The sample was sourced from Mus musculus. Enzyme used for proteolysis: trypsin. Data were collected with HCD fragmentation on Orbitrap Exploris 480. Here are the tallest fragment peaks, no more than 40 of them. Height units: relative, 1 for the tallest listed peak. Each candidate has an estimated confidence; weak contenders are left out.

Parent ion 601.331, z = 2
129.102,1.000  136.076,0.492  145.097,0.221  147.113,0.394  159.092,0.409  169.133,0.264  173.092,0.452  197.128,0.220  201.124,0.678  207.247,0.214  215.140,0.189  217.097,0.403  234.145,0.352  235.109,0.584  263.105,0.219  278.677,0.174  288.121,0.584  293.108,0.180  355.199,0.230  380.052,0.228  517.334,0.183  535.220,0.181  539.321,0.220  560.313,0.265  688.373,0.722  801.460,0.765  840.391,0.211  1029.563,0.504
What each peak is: [(560.313, "y5"), (688.373, "y6"), (801.460, "y7"), (1029.563, "y9"), (173.092, "b2"), (288.121, "b3"), (145.097, "a2")]
Rank 1: TADILQNLTGR
Confidence: 0.99
Close rivals: nothing close
Mods: none
Order not fixed by the main ion series: T1-A2, N7-R11